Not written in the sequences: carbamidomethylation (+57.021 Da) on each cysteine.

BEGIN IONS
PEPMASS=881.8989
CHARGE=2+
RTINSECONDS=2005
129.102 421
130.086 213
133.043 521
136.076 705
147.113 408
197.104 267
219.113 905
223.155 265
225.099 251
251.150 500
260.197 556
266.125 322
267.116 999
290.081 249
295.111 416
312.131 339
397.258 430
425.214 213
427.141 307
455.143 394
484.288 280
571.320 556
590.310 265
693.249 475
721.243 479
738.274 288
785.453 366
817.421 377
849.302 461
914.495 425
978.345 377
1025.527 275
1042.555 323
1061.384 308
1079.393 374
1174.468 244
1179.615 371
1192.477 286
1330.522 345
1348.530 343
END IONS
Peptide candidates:
* YMCEHQETISSHLK	0.99
PTMs: only the fixed ones; Calculated mass: 1761.7814 Da; Error: +1.0 ppm; Backbone bonds with an ion: 12 of 13; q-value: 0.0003; Observed mass: 1761.783 Da; Residues the ladder does not order: Y1-M2
Fragment assignments:
y1-H2O 129.102
y1-NH3 130.086
imm. C(cam) 133.043
imm. Y 136.076
y1 147.113
SH-CO internal 197.104
HL-CO internal 223.155
SH internal 225.099
HL internal 251.150
y2 260.197
HQ internal 266.125
a2 267.116
CE internal 290.081
b2 295.111
SSH internal 312.131
y3 397.258
ISSH internal 425.214
CEH internal 427.141
b3 455.143
y4 484.288
y5 571.320
y10++ 590.310
a5 693.249
b5 721.243
y7 785.453
b6 849.302
y8 914.495
b7 978.345
y9-NH3 1025.527
y9 1042.555
b8-H2O 1061.384
b8 1079.393
b9-H2O 1174.468
y10 1179.615
b9 1192.477
b11-H2O 1348.530

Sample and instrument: The protein sample was treated with trypsin for digestion. Instrument: Q Exactive (fragmentation by HCD).